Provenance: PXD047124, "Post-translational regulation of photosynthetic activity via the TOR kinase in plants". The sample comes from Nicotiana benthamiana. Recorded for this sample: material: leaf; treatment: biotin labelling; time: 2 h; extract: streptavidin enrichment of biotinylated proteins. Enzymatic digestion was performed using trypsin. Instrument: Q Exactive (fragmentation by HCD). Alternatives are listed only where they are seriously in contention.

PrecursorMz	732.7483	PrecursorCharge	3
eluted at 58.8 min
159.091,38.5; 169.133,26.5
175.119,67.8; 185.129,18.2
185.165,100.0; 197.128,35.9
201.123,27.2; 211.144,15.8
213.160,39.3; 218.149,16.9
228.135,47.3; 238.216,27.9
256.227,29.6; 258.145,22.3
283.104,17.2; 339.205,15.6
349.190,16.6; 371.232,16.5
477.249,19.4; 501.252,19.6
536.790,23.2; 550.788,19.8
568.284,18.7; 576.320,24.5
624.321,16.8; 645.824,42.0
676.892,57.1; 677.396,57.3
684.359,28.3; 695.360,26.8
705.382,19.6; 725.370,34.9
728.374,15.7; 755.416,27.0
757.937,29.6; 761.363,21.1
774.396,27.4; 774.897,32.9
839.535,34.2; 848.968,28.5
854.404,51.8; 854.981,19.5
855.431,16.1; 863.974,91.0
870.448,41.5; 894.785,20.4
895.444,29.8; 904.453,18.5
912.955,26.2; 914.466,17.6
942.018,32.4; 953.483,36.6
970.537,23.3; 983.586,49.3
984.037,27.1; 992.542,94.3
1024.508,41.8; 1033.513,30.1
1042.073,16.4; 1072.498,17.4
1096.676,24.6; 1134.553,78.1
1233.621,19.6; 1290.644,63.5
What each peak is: 175.119 is y1; 185.165 is a2; 213.160 is b2; 258.145 is internal VTG; 371.232 is b4; 839.535 is y7; 863.974 is y16++; 904.453 is b9; 942.018 is y18++; 983.586 is y9; 984.037 is y19-NH3++; 992.542 is y19++; 1042.073 is y20++; 1096.676 is y10
Potential peptides: {"IVTGVPDAIPVIGSPLVELLR with a calcium ion in place of two protons (+37.947 Da) (unlocalised)": "90%"}
Precursor neutral mass: 2195.223 Da